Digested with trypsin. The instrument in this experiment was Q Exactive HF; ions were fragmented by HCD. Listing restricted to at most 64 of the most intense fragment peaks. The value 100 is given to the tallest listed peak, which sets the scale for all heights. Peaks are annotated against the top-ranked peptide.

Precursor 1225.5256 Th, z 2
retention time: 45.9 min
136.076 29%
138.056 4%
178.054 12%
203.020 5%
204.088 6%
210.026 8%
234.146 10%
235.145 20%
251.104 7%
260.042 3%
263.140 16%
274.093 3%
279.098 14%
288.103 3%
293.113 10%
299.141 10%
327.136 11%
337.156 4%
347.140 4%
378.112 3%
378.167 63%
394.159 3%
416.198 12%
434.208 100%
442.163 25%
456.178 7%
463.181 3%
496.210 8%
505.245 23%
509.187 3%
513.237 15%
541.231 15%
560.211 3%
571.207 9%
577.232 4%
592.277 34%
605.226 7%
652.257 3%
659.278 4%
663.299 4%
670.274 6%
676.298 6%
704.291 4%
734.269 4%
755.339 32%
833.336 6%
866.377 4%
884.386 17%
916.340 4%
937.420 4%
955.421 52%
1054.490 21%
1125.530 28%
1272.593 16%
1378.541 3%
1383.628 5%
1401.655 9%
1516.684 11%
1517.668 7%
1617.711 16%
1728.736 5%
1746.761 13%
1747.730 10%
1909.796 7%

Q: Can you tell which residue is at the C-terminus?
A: That is lysine (K).

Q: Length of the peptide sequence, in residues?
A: 21 residues long.

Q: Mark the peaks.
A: y2 at 234.146, y3 at 337.156, y4 at 434.208, y5 at 505.245, y6 at 592.277, y7 at 755.339, y8 at 884.386, y9 at 955.421, y10 at 1054.490, y11 at 1125.530, y12 at 1272.593, y13 at 1401.655, y14 at 1516.684, y15 at 1617.711, y16 at 1746.761, b2 at 263.140, b3 at 378.167, b4 at 541.231, b5 at 704.291, b6 at 833.336, y4-H2O at 416.198, y8-H2O at 866.377, y9-H2O at 937.420, y13-H2O at 1383.628, y16-H2O at 1728.736, b11-H2O at 1378.541, a2 at 235.145, a4 at 513.237, a5 at 676.298, internal YS at 251.104, internal YD at 279.098, internal PCS at 288.103, internal YE at 293.113, internal YY-CO at 299.141, internal YY at 327.136, internal YET at 394.159, internal YDY at 442.163, internal YYE at 456.178, internal DEFA at 463.181, internal YETD at 509.187, internal DYYE at 571.207, internal YDYY at 605.226, Imm-Y at 136.076

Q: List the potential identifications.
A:
1) VYDYYETDEFAVAEYSAPCSK | very strong

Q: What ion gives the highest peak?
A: The peak at m/z 434.208 is y4: the last 4 residues (PCSK), charge 1+.

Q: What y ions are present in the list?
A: y2, y3, y4, y5, y6, y7, y8, y9, y10, y11, y12, y13, y14, y15 and y16.